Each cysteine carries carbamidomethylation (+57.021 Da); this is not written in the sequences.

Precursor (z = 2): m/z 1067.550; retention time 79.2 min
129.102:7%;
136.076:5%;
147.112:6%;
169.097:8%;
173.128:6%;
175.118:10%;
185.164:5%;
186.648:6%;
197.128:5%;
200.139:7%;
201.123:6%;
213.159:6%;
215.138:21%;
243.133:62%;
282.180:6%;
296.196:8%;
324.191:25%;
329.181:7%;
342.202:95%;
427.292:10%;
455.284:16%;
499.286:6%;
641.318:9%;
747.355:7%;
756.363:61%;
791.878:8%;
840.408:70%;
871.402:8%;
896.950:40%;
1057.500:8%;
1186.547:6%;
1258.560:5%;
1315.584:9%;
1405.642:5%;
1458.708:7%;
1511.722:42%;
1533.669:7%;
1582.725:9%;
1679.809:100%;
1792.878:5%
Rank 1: EIVLPAPVEESVTEHEVEK
Certainty: confident, 99%
Mods: none | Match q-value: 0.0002 | Source protein: Uncharacterized protein (MARPO_0081s0068, A0A2R6WKH0) | Order not fixed by the main ion series: E1-I2, P7-V8, S11-V12, T13-E14, H15-E18
Interpreted peaks: 129.102 = y1-H2O | 147.112 = y1 | 169.097 = int(PA) | 173.128 = int(VT-CO) | 185.164 = int(IV-CO) | 197.128 = int(PV) | 201.123 = int(VT) | 213.159 = int(IV) | 215.138 = a2 | 243.133 = b2 | 282.180 = int(LPA) | 324.191 = b3-H2O | 342.202 = b3 | 427.292 = a4 | 455.284 = b4 | 641.318 = y5 | 747.355 = y13-H2O 2+ | 756.363 = y13 2+ | 791.878 = y14 2+ | 840.408 = y15 2+ | 871.402 = y7 | 896.950 = y16 2+ | 1057.500 = y9 | 1186.547 = y10 | 1315.584 = y11 | 1511.722 = y13 | 1582.725 = y14 | 1679.809 = y15 | 1792.878 = y16

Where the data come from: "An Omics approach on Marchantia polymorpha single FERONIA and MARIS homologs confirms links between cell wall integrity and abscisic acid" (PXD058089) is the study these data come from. Taxon: Marchantia polymorpha. The sample: run type: fraction series; material: thallus with rhizoids; pooled conditions: Tak-1, Tak-2, Mpfer-1, Mpmri-1; extract: strong cation exchange fractionation; fraction: SCX fraction 5. The enzyme used for digestion was trypsin. Tandem mass spectra were obtained on Q Exactive Plus by means of HCD fragmentation.